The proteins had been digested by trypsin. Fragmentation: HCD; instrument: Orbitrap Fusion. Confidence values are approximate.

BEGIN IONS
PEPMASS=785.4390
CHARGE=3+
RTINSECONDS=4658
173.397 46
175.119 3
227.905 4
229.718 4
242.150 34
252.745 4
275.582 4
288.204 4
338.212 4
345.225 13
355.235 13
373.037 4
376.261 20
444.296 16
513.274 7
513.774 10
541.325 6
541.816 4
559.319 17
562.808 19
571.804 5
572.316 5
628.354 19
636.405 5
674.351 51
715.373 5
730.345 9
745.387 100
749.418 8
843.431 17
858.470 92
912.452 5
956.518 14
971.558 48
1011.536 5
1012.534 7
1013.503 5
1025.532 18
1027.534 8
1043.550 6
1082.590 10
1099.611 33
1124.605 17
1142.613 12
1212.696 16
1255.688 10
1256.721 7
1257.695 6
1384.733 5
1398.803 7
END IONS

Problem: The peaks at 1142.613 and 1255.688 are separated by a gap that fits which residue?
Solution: The separation is 113.075, consistent with leucine or isoleucine (L/I) at residue mass 113.084.

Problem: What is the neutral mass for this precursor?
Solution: Neutral mass = 3 × (m/z − 1.00728) = 2353.295 Da.

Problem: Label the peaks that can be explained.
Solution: 175.119 y1 +R; 288.204 y2 +L; 345.225 y3 +G; 444.296 y4 +V; 559.319 y5 +D; 674.351 y6 +D; 745.387 y7 +A; 858.470 y8 +L; 971.558 y9 +L; 1099.611 y10 +Q; 1212.696 y11 +L; 1398.803 y13 +SV; 242.150 b2 +LQ; 355.235 b3 +L; 730.345 b6 +MDE; 843.431 b7 +L; 956.518 b8 +L; 1043.550 b9 +S; 1142.613 b10 +V; 1255.688 b11 +L; 1082.590 y10-NH3; 338.212 b3-NH3; 1025.532 b9-H2O; 1124.605 b10-H2O

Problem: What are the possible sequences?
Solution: LQLMDELLSVLQLLADDVGLR, secure

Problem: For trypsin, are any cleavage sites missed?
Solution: The peptide contains none.

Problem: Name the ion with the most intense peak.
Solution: The m/z 745.387 peak is y7, meaning the last 7 residues (ADDVGLR), charge 1+.